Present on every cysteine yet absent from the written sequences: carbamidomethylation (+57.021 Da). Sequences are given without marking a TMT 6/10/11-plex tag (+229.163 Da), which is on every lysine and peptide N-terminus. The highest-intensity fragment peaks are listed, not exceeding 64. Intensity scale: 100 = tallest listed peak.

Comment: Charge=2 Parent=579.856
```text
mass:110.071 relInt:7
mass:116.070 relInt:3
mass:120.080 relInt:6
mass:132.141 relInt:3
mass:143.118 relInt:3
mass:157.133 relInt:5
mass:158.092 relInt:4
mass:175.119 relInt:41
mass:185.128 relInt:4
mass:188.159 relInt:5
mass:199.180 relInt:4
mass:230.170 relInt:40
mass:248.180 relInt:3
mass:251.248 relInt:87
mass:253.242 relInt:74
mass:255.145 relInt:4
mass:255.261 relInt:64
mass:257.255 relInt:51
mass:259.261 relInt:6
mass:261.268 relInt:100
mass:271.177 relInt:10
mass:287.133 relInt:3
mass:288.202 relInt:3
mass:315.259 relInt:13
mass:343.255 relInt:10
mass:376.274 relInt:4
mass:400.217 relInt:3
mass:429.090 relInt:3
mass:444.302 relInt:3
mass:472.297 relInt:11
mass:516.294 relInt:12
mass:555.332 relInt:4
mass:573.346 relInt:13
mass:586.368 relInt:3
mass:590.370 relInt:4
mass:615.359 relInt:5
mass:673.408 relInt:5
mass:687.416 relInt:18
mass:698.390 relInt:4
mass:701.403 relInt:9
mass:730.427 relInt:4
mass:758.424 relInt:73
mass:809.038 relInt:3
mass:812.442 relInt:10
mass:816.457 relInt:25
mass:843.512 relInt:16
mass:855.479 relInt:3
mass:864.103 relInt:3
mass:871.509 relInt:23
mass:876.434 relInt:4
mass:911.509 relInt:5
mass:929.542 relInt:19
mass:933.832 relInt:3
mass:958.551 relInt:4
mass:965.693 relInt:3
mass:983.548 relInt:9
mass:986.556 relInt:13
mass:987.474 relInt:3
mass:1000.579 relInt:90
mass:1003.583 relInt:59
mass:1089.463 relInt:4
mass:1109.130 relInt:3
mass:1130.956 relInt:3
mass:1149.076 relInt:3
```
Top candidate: LETQGLLR (99%)
Modified residues: only the fixed ones
Chemical formula: C48[13C]4H92N13[15N]O15
Monoisotopic mass: 1157.6971 Da
Explained intensity: 32%
Backbone bonds with an ion: 7 of 7
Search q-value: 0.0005
Residues the ladder does not order: none
Peak assignments: y1 at 175.119, y2 at 288.202, y5 at 586.368, y6 at 687.416, y7 at 816.457, b1 at 343.255, b2 at 472.297, b3 at 573.346, b4 at 701.403, b5 at 758.424, b6 at 871.509, y1-NH3 at 158.092, y2-NH3 at 271.177, y7-NH3++ at 400.217, b3-H2O at 555.332, a1 at 315.259, a2 at 444.302, a4 at 673.408, a5 at 730.427, a6 at 843.512, internal TQG at 287.133, whole tag at 230.170

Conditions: The sample comes from Mytilus galloprovincialis. Sample details: run type: fraction series; material: gills; mixed conditions: control, solvent control (acetone) and TDCPP 10 µg/L at 7 and 28 days; extract: high pH reversed-phase peptide fraction; fraction: fraction 5. The proteins had been digested by trypsin. MS used: LTQ Orbitrap Elite.